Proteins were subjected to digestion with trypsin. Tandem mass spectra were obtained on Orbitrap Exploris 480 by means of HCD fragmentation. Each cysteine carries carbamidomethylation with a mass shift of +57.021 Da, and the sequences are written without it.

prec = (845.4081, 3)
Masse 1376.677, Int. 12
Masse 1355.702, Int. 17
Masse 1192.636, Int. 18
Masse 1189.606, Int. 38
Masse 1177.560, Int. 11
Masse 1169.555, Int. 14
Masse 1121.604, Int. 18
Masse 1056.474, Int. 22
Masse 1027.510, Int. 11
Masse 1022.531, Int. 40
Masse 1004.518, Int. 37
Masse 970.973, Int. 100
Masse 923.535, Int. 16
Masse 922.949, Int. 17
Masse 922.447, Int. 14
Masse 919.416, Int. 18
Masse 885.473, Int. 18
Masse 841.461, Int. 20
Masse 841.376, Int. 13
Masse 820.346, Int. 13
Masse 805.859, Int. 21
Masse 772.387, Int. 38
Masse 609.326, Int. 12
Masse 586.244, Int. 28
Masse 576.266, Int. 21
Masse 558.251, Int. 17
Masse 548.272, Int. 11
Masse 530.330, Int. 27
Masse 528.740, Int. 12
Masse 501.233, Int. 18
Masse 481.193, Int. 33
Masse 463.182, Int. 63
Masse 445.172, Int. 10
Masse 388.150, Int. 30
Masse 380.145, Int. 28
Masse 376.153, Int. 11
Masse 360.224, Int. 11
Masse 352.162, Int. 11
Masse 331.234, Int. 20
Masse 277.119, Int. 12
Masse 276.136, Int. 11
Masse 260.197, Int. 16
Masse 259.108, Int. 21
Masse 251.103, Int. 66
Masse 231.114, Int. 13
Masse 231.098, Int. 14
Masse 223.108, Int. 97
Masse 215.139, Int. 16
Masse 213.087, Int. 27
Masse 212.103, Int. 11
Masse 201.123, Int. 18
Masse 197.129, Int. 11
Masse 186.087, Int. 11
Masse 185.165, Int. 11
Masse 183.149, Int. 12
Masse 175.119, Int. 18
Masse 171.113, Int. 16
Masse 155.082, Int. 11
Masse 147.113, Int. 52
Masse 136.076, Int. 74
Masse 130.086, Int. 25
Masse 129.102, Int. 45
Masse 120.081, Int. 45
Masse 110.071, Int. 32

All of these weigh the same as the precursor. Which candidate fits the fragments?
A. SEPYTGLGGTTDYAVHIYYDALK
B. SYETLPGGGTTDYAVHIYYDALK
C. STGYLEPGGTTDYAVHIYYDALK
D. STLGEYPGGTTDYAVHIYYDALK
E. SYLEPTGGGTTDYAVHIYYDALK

B, SYETLPGGGTTDYAVHIYYDALK.

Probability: 99%
Peak labels: 110.071 immonium H; 129.102 y1-H2O; 130.086 y1-NH3; 136.076 immonium Y; 147.113 y1; 155.082 internal PG; 171.113 internal AV; 197.129 internal TL-H2O; 212.103 internal PGG; 213.087 internal ET-H2O; 215.139 internal TL; 223.108 a2; 231.098 internal ET; 251.103 b2; 260.197 y2; 331.234 y3; 380.145 b3; 463.182 b4-H2O; 481.193 b4; 576.266 b5-H2O; 609.326 y5; 772.387 y6; 885.473 y7; 922.447 y17(2+); 922.949 y17(2+)+i; 970.973 y18(2+); 1004.518 y8-H2O; 1022.531 y8; 1027.510 y19(2+); 1121.604 y9; 1192.636 y10; 1355.702 y11